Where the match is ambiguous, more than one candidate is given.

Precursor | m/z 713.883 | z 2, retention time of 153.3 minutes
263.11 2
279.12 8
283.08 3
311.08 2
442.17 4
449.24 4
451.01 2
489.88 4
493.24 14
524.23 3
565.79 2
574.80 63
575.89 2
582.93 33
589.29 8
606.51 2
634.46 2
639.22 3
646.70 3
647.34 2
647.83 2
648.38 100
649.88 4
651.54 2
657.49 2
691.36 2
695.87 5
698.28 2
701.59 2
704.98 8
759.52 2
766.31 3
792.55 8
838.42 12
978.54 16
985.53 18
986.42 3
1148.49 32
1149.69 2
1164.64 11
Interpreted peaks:
ion	m/z
y2+	279.12
y3+	442.17
y4+	589.29
b5+	838.42
b6+	985.53
b7+	1148.49
prec-H2O++	704.98
b6+ isotope	986.42
b7+ isotope	1149.69
Candidate: (tmtpro)-SFEGLFYFL (confidence 99%)
Calculated mass: 1425.7505 Da
Matched intensity: 24%
Backbone bonds with an ion: 3 of 8
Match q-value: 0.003
Termini: one end was not made by the enzyme
Residues the ladder does not order: S1-L5, F8-L9

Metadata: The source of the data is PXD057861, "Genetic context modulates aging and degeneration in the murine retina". The sample is from Mus musculus. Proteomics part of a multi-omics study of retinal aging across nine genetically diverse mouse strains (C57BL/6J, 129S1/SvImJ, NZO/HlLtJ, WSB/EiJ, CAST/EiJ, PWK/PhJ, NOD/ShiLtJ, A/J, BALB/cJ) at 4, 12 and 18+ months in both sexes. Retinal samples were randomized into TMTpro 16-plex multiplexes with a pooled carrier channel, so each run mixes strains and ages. The sample: material: retina; mixed conditions: nine mouse strains at 4, 12 and 18 months, both sexes, plus pooled carrier channel. enzyme=trypsin. Fragmentation: CID; instrument: Orbitrap Eclipse. Fragment masses are of low resolution, good to about 0.5 m/z.